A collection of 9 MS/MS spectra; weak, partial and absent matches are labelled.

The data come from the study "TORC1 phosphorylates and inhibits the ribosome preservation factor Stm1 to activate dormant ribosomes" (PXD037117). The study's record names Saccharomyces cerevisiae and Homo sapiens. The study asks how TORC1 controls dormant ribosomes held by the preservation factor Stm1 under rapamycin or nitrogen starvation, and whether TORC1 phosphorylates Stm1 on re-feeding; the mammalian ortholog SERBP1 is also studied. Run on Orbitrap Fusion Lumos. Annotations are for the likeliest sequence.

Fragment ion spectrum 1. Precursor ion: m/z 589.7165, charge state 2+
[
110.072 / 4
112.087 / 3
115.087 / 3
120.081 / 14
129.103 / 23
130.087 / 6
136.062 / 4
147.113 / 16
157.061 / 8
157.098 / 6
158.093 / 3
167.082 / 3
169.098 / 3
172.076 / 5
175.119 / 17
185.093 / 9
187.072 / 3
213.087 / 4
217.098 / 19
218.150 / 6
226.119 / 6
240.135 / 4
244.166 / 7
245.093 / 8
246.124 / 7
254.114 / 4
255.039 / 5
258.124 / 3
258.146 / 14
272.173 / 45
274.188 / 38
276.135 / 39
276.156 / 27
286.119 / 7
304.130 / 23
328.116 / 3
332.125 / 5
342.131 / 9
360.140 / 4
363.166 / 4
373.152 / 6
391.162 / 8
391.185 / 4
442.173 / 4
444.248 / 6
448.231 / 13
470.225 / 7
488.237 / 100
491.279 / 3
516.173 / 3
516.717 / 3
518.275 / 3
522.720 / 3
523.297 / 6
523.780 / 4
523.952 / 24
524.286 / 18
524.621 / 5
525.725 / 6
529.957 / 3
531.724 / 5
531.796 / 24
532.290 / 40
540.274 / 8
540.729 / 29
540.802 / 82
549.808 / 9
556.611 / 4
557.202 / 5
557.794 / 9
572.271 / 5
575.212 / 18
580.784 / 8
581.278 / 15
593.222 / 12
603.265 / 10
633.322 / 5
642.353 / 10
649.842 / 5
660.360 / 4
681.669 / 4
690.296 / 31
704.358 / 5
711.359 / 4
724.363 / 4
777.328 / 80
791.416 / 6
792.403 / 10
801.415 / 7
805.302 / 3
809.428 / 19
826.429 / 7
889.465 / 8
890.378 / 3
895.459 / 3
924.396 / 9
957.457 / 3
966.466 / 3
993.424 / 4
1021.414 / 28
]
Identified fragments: imm(F) at 120.081, y1-18 at 129.103, y1-17 at 130.087, y1 at 147.113, b2-98 at 157.061, b2 at 255.039, y2-18 at 258.146, y2 at 276.156, b3-98 at 304.130, int. DPD at 328.116, int. PDE at 342.131, b4-98 at 391.162, y3 at 391.185, y4-18 at 470.225, y4 at 488.237, precursor-98^2 at 540.729, b6-98 at 593.222, y5 at 603.265, y6 at 690.296, y7 at 777.328, b8-98 at 805.302, y8 at 924.396, y9-98 at 993.424
Peptide matches:
1. SS[+79.9663]FSSDPDEK | low
2. S[+79.9663]SFSSDPDEK | low

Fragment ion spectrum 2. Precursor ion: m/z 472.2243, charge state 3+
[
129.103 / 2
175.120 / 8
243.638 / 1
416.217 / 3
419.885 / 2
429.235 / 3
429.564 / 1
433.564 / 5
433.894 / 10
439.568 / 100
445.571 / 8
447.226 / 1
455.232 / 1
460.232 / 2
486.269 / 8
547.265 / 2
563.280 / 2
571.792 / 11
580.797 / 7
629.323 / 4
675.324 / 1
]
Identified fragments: y1 at 175.120, y4^2 at 243.638, b7-98^2 at 416.217, y7^2 at 429.235, precursor-98^3 at 439.568, b4-98 at 460.232, y4 at 486.269, b5-98 at 547.265, b10-98^2 at 571.792, y10-98^2 at 580.797, b6-98 at 675.324
Peptide matches:
1. RSFS[+79.9663]SQRPVDR | low
2. RS[+79.9663]FSSQRPVDR | low

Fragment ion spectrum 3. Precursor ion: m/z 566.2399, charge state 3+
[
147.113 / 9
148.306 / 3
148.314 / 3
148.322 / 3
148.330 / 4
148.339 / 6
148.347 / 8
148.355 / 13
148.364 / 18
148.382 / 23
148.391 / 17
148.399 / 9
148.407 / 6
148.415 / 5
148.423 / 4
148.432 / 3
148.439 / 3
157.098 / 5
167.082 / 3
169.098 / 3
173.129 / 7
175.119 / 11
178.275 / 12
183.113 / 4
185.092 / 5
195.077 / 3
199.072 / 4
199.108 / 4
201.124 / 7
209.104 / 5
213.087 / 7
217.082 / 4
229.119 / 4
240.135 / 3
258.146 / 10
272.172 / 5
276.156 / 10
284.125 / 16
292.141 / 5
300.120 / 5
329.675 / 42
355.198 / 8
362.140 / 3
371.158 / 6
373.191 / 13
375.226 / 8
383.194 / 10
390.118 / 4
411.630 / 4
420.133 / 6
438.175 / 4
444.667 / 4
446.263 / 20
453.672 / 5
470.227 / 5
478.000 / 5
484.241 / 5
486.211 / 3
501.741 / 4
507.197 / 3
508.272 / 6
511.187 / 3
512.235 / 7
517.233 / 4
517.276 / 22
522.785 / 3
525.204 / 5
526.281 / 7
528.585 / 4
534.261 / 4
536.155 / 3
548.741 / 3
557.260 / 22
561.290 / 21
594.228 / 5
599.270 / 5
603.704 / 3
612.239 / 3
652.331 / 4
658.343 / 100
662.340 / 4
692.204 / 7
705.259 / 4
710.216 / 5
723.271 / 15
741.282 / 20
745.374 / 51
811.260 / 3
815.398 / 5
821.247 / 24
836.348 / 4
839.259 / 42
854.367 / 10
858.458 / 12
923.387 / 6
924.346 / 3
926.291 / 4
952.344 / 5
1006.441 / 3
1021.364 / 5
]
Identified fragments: y1 at 147.113, int. SP-28 at 157.098, int. SP-18 at 167.082, int. LS-28 at 173.129, int. LS-18 at 183.113, int. SP at 185.092, int. SE-18 at 199.072, int. LS at 201.124, int. PD at 213.087, int. SE at 217.082, int. VE at 229.119, y2-18 at 258.146, y2 at 276.156, int. PDA at 284.125, int. SPD at 300.120, y6^2 at 329.675, int. SPDA at 371.158, y7^2 at 373.191, y3 at 375.226, int. PDAV at 383.194, b8^2 at 420.133, b5-98 at 438.175, y4 at 446.263, b10-18^2 at 511.187, int. PDAVE at 512.235, b6-98 at 525.204, b5 at 536.155, y5 at 561.290, b7-98 at 612.239, y6 at 658.343, b7-18 at 692.204, b7 at 710.216, b8-98 at 741.282, y7 at 745.374, a8 at 811.260, b8-18 at 821.247, b8 at 839.259, b9-98 at 854.367, y8 at 858.458, a9 at 924.346, b9 at 952.344, b10-18 at 1021.364
Peptide matches:
1. SSGHS[+79.9663]SSELSPDAVEK | very low
2. S[+79.9663]SGHSSSELSPDAVEK | very low
3. SS[+79.9663]GHSSSELSPDAVEK | very low

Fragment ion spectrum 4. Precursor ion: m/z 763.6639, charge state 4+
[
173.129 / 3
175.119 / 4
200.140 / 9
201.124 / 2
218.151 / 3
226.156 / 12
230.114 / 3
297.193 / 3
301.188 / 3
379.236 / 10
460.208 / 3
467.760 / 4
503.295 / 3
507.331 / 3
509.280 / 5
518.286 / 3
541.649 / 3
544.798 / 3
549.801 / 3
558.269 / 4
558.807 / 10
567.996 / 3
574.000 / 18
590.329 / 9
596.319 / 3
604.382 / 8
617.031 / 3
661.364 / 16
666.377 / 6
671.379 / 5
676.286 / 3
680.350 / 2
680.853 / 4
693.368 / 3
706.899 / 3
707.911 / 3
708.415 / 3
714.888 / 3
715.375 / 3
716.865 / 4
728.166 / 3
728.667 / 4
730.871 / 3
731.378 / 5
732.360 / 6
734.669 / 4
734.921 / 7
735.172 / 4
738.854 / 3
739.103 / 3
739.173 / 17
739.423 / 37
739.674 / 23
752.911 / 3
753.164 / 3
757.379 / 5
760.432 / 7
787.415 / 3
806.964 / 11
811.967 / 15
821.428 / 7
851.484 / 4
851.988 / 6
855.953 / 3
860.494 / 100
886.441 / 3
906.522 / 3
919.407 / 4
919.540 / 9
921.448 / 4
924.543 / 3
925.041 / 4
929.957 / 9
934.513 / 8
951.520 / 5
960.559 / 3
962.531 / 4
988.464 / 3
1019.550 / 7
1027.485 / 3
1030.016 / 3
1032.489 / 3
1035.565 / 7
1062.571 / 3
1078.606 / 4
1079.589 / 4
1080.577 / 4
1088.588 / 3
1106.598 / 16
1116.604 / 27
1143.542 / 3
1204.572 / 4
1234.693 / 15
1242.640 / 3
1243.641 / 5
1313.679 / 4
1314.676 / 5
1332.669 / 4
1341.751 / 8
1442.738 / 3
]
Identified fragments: int. TV-28 at 173.129, y1 at 175.119, int. AK at 200.140, int. TV at 201.124, int. KP at 226.156, int. AKP at 297.193, int. TAK at 301.188, int. PPLA at 379.236, b9^2 at 460.208, b10-98^2 at 467.760, y5 at 503.295, int. PLAPK at 507.331, b11-98^2 at 518.286, y17^3 at 541.649, y12-18^2 at 549.801, b11-18^2 at 558.269, y12^2 at 558.807, y18^3 at 574.000, y6 at 590.329, b6-98 at 596.319, int. PPLAPK at 604.382, y7 at 661.364, b14-98^2 at 666.377, y14^2 at 671.379, b6-18 at 676.286, b7-98 at 693.368, y15^2 at 706.899, precursor-98^4 at 739.173, precursor-98^4 M+1 at 739.423, precursor-98^4 M+2 at 739.674, y8 at 760.432, b17-98^2 at 806.964, y17^2 at 811.967, y18-18^2 at 851.484, y18-17^2 at 851.988, b17^2 at 855.953, y18^2 at 860.494, b9 at 919.407, b19-98^2 at 919.540, y19^2 at 924.543, y19^2 M+1 at 925.041, b10-98 at 934.513, y10 at 962.531, y11 at 1019.550, b10 at 1032.489, b11-98 at 1035.565, b12-98 at 1106.598, y12 at 1116.604, b12 at 1204.572, b13-98 at 1234.693, b13 at 1332.669, y14 at 1341.751
Peptide matches:
1. T[+79.9663]PSRTAPGALTAKPPLAPKPGTTVASGVTAR | moderate
2. TPS[+79.9663]RTAPGALTAKPPLAPKPGTTVASGVTAR | very low
3. TPSRT[+79.9663]APGALTAKPPLAPKPGTTVASGVTAR | very low

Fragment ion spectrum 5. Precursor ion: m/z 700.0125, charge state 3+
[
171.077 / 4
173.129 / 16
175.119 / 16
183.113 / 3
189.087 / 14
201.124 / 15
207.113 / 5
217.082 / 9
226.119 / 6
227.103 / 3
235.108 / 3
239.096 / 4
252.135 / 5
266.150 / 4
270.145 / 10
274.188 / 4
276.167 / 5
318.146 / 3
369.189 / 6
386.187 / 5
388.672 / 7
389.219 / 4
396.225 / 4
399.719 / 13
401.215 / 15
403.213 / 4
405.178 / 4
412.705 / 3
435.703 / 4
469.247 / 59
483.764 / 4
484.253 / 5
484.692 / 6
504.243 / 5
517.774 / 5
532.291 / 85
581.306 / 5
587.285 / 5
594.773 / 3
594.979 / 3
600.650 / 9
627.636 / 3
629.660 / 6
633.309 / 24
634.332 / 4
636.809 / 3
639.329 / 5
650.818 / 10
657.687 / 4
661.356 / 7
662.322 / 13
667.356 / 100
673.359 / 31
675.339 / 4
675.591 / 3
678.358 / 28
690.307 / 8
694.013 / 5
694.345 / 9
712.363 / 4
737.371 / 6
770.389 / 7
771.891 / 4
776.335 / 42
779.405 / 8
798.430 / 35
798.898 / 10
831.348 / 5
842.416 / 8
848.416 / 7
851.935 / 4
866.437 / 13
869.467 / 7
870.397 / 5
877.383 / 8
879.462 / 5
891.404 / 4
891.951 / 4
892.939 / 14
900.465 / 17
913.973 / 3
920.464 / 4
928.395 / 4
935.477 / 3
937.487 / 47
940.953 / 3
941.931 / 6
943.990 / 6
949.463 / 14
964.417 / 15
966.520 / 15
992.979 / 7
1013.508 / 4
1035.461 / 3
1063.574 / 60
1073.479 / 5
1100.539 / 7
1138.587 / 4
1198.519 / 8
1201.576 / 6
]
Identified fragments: a2 at 173.129, y1 at 175.119, b2-18 at 183.113, b2 at 201.124, int. QP at 226.119, int. PE at 227.103, int. PPA at 266.150, y3-17 at 386.187, int. PGLQ at 396.225, y7^2 at 399.719, y3 at 403.213, b8-98^2 at 469.247, y9^2 at 483.764, b9-98^2 at 517.774, y10^2 at 532.291, y16^3 at 633.309, y17^3 at 662.322, precursor-98^3 at 667.356, precursor-18^3 at 694.013, precursor-17^3 at 694.345, b6 at 712.363, y13^2 at 771.891, y7 at 798.430, b15^2 at 848.416, y8 at 869.467, y16-98^2 at 900.465, b8-98 at 937.487, y16-17^2 at 940.953, y17-98^2 at 943.990, y16^2 at 949.463, y9 at 966.520, y17^2 at 992.979, b8 at 1035.461, y10 at 1063.574
Peptide matches:
1. ISPEERRS[+79.9663]PPAPGLQPMR | very high
Theoretical neutral mass: 2097.0191 Da

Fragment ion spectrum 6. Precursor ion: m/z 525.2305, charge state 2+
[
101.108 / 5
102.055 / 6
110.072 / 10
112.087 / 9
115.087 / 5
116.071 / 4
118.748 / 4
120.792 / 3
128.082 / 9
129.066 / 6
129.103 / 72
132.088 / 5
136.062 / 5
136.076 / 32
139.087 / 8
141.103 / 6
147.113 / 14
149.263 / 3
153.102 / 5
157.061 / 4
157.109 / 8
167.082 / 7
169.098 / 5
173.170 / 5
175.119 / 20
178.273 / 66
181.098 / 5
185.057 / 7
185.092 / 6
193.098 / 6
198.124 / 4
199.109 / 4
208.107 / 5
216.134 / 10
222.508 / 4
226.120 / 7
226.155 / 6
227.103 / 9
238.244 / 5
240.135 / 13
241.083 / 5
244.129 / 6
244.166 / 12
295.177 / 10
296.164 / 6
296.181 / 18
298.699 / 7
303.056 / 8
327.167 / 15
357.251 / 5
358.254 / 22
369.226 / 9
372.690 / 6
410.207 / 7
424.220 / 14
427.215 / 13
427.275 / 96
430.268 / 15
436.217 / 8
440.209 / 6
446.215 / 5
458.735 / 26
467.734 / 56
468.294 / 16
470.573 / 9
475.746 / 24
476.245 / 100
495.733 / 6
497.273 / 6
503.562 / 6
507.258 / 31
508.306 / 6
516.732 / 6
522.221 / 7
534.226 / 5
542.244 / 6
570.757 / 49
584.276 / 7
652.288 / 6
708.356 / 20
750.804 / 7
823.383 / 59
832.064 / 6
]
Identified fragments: no ion series assigned
Peptide matches: no reliable match

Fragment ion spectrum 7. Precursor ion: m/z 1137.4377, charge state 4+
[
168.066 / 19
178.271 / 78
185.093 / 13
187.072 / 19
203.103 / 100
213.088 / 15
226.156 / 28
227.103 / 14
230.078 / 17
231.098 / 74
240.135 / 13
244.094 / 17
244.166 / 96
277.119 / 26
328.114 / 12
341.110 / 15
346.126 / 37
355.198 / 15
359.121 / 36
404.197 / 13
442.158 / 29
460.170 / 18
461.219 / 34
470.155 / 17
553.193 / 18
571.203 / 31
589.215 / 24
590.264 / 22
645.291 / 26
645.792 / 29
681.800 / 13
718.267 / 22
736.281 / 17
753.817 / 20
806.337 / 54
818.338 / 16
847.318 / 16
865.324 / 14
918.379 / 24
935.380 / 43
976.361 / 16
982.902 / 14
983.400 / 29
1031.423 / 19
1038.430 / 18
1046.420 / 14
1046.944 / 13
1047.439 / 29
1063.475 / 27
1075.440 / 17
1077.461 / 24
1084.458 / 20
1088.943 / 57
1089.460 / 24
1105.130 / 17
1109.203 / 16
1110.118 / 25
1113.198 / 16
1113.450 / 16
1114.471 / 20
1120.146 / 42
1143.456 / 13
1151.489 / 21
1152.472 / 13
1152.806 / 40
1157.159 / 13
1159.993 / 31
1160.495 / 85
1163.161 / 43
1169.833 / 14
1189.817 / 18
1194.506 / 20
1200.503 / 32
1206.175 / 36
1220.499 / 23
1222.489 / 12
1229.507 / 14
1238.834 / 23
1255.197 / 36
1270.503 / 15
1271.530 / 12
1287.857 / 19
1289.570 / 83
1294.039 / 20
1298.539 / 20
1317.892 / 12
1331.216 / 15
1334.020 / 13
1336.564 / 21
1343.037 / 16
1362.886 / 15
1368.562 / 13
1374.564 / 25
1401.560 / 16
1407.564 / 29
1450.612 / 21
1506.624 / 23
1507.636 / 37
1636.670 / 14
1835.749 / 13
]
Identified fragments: int. GE at 187.072, a2 at 203.103, b2-18 at 213.088, y2-18 at 226.156, int. PE at 227.103, int. DGG at 230.078, b2 at 231.098, int. EN at 244.094, y2 at 244.166, int. EF at 277.119, b3-18 at 328.114, b3 at 346.126, int. PEK at 355.198, int. EDGG at 359.121, y3 at 404.197, b5-18 at 442.158, b5 at 460.170, y4 at 461.219, b6-18 at 571.203, b6 at 589.215, y5 at 590.264, y11^2 at 645.291, y11^2 M+1 at 645.792, b7-18 at 718.267, b7 at 736.281, y13^2 at 753.817, y7 at 806.337, y14^2 at 818.338, b8-18 at 847.318, b8 at 865.324, y16^2 at 918.379, y8 at 935.380, b9-18 at 976.361, y17^2 at 982.902, y17^2 M+1 at 983.400, y18-17^2 at 1038.430, y18^2 at 1046.944, y18^2 M+1 at 1047.439, y9 at 1063.475, y20-17^2 at 1151.489, y20^2 at 1159.993, y20^2 M+1 at 1160.495, y21-98^2 at 1194.506, y11 at 1289.570, b25-98^2 at 1343.037, b26-98^2 at 1407.564, y13 at 1506.624, y13 M+1 at 1507.636, y16 at 1835.749
Peptide matches:
1. TEDGGEFEEGAS[+79.9663]ENNAKESS[+79.9663]PEKEAEEGC[+57.0215]PEKESEEGC[+57.0215]PK | low
2. TEDGGEFEEGASENNAKES[+79.9663]S[+79.9663]PEKEAEEGC[+57.0215]PEKESEEGC[+57.0215]PK | very low
3. TEDGGEFEEGAS[+79.9663]ENNAKES[+79.9663]SPEKEAEEGC[+57.0215]PEKESEEGC[+57.0215]PK | very low

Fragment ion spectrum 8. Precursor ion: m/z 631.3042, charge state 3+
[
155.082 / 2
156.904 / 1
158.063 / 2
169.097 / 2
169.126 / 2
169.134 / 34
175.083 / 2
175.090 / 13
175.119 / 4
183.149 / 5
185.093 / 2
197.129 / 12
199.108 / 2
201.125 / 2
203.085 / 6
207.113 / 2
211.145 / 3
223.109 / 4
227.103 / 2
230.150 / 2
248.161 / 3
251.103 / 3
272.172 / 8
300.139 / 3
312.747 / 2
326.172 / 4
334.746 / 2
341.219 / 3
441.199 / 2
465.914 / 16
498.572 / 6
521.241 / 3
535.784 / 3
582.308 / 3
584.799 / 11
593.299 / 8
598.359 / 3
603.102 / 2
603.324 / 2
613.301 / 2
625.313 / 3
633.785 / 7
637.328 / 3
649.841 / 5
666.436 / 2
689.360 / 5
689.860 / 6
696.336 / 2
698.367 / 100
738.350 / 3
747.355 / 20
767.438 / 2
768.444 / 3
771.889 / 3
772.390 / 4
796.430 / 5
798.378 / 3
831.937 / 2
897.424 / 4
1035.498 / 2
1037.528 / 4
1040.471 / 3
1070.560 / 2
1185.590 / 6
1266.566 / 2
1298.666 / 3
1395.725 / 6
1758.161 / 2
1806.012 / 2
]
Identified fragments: int. AP at 169.097, int. PV-28 at 169.134, a2 at 175.090, int. PL-28 at 183.149, int. PV at 197.129, b2 at 203.085, int. PL at 211.145, y2-18 at 230.150, y2 at 248.161, b3 at 300.139, int. PLD at 326.172, int. PLDD at 441.199, y10-98^2 at 535.784, y11-98^2 at 593.299, y6-98 at 598.359, int. PVPLDD at 637.328, y12-98^2 at 649.841, y6 at 696.336, y13-98^2 at 698.367, y13-18^2 at 738.350, y13^2 at 747.355, y15-98^2 at 796.430, y9-18 at 1035.498, b10 at 1040.471, y10-98 at 1070.560, y11-98 at 1185.590, y12-98 at 1298.666, y13-98 at 1395.725
Peptide matches:
1. MAPVPLDDSNRPAS[+79.9663]LTK | moderate
2. MAPVPLDDSNRPASLT[+79.9663]K | very low

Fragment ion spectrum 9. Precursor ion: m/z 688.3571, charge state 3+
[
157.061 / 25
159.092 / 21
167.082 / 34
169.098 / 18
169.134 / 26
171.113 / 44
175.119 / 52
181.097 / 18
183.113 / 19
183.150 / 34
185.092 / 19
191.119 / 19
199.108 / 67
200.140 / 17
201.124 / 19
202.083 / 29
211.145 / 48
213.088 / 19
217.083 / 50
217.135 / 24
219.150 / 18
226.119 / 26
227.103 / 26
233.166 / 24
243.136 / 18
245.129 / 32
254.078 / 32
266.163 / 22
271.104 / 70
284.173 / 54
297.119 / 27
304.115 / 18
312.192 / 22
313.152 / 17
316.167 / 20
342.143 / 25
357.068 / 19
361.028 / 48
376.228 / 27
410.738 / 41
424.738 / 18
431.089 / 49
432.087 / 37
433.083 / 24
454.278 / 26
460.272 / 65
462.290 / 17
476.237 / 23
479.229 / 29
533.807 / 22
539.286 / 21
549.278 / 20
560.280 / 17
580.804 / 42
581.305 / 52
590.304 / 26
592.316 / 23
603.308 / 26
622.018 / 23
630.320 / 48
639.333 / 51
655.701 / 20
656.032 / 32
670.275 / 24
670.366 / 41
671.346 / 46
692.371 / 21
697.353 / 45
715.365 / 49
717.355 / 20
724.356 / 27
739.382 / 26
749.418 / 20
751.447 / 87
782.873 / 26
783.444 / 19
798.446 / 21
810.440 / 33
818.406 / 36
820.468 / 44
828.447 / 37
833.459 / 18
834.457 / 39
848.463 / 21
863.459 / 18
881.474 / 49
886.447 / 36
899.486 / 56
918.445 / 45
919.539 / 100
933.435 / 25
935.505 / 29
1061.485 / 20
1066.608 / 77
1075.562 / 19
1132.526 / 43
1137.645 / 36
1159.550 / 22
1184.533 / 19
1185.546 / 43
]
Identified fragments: a2 at 171.113, b2-18 at 181.097, b2 at 199.108, y2-18 at 266.163, y2 at 284.173, b3 at 312.192, y7^2 at 376.228, y8-98^2 at 410.738, y4 at 454.278, y9-98^2 at 460.272, y10-98^2 at 533.807, b6-18 at 539.286, precursor-98^3 at 655.701, precursor-98^3 M+1 at 656.032, b8-18 at 697.353, b8 at 715.365, y7 at 751.447, b9-18 at 810.440, y8-98 at 820.468, b9 at 828.447, b10-18 at 881.474, b10 at 899.486, y8 at 918.445, y9-98 at 919.539, y10-98 at 1066.608, y11-98 at 1137.645
Peptide matches:
1. TPLSTGGTLAFVS[+79.9663]PSLAVHK | very high
Theoretical neutral mass: 2062.0500 Da